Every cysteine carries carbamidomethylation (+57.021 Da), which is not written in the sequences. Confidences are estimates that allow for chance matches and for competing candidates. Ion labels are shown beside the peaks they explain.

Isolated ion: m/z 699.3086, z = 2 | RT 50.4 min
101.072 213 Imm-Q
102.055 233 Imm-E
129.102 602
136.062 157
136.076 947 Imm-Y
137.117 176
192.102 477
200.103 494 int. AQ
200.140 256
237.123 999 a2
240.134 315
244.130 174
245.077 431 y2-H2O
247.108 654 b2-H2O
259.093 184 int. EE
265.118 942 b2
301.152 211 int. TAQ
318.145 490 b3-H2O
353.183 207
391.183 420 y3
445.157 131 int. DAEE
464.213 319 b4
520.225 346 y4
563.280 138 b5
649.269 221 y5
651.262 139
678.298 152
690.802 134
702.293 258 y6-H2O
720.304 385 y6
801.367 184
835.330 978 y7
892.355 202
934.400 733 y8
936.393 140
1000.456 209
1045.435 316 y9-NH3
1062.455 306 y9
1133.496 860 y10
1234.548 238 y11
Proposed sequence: YTAQVDAEEKED
Match confidence: 99%
Modifications: none
Molecular formula: C58H88N14O26
Calculated monoisotopic mass: 1396.5994 Da
Precursor error: +2.3 ppm
Explained intensity: 76%
Bonds covered: 9 of 11
From protein: ATP synthase peripheral stalk subunit d, mitochondrial (ATP5PD, O75947)
Residues: 86-97
Order not shown by the fragments: K10-D12

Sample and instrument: organism=Homo sapiens. The sample: material: prostate tissue, FFPE radical prostatectomy; extract: whole cell protein extract, FASP digest; method: super-SILAC spike-in, SAX fractionation, Q Exactive. Fragmentation by HCD.